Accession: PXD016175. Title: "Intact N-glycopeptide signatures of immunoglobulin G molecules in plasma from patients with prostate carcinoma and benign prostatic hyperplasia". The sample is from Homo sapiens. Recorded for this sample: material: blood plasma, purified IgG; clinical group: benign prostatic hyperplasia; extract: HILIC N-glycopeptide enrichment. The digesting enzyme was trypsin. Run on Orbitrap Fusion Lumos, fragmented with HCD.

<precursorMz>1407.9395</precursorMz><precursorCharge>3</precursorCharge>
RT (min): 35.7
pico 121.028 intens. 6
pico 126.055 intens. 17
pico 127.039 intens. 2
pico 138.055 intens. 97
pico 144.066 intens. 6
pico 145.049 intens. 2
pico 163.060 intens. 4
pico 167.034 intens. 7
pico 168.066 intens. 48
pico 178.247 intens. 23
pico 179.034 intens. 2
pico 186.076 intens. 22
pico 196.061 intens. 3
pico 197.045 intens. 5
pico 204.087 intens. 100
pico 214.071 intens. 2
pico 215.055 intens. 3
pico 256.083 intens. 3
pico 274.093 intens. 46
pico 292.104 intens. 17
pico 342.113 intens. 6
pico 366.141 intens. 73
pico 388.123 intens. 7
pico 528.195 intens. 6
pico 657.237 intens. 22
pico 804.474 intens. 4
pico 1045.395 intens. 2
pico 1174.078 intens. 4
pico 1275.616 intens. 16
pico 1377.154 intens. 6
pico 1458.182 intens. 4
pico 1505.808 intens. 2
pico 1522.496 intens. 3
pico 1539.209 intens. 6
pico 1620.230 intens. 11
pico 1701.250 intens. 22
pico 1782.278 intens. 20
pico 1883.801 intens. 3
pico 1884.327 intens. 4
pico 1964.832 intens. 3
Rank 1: no reliable match
Observed mass: 4220.797 Da